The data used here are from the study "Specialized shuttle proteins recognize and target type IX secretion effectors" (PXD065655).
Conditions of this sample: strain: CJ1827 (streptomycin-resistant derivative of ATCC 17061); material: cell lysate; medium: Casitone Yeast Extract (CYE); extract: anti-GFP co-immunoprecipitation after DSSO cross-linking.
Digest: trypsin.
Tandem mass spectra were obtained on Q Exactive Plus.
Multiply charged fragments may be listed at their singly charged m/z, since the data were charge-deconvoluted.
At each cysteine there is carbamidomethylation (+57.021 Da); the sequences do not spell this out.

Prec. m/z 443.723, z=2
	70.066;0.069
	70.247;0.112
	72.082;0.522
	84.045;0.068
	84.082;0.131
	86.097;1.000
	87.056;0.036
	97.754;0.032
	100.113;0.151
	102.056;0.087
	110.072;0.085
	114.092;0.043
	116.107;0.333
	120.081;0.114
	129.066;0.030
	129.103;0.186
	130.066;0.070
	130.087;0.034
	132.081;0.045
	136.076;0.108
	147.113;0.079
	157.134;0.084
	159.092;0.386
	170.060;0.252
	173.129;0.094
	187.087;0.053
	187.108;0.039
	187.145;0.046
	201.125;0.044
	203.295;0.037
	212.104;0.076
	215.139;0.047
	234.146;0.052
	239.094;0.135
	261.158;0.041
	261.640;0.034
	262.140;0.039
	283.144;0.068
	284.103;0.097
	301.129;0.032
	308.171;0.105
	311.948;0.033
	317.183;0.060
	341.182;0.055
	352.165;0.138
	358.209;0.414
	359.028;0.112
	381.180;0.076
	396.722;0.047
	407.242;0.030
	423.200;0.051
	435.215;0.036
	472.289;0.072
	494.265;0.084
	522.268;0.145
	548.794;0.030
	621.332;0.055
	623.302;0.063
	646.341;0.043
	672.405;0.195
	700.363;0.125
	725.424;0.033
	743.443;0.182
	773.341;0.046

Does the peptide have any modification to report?
Negative.

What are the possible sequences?
WNIDPNK (high, 99%)

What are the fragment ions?
147.113 y1; 261.158 y2; 358.209 y3; 700.363 y6; 301.129 b2; 129.103 y1-H2O; 130.087 y1-NH3; 341.182 y3-NH3; 284.103 b2-NH3; 435.215 precursor-NH3²⁺; 70.066 immonium P; 84.082 immonium K-NH3; 86.097 immonium L/I; 87.056 immonium N; 159.092 immonium W